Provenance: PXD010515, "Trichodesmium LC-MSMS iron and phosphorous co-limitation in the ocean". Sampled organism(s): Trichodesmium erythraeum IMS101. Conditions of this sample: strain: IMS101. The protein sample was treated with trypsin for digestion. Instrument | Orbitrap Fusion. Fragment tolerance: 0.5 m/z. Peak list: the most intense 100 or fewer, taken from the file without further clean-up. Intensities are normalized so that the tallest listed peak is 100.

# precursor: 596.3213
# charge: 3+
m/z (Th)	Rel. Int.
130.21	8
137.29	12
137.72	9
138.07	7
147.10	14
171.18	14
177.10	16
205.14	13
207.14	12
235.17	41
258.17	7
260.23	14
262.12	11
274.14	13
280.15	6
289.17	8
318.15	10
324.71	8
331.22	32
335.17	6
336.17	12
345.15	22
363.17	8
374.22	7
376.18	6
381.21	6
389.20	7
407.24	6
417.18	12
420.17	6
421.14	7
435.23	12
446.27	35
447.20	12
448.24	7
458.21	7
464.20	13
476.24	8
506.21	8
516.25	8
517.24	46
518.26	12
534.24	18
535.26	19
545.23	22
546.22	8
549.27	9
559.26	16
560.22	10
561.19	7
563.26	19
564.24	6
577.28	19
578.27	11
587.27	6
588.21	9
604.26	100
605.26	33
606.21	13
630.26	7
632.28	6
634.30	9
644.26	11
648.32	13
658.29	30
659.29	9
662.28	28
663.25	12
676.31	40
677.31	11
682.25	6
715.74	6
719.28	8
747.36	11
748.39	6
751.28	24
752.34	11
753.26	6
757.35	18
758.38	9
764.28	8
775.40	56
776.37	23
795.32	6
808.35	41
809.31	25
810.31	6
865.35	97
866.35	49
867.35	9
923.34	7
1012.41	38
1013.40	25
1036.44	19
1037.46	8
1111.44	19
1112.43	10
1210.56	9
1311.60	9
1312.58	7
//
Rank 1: IGAPHTVVFGGFSADALK (prob. 99%)
Chemical formula: C83H127N21O23
Explained intensity: 65%
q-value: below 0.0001
Order not fixed by the main ion series: I1-G2, A3-H5
Assigned peaks:
  147.10 y1
  260.23 y2
  331.22 y3
  446.27 y4
  517.24 y5
  604.26 y6
  751.28 y7
  376.18 y7^2
  808.35 y8
  865.35 y9
  1012.41 y10
  1111.44 y11
  1210.56 y12
  1311.60 y13
  171.18 b2
  476.24 b5
  577.28 b6
  289.17 b6^2
  676.31 b7
  775.40 b8
  1036.44 b11
  764.28 b16^2
  587.27 y6-NH3
  458.21 b5-H2O
  559.26 b6-H2O
  658.29 b7-H2O
  757.35 b8-H2O
  662.28 b14-H2O^2
  549.27 a6
  648.32 a7
  747.36 a8
  447.20 y4+i
  518.26 y5+i
  605.26 y6+i
  659.29 b7-H2O+i
  677.31 b7+i
  752.34 y7+i
  758.38 b8-H2O+i
  776.37 b8+i
  809.31 y8+i
  866.35 y9+i
  1013.40 y10+i
  1037.46 b11+i
  1112.43 y11+i
  1312.58 y13+i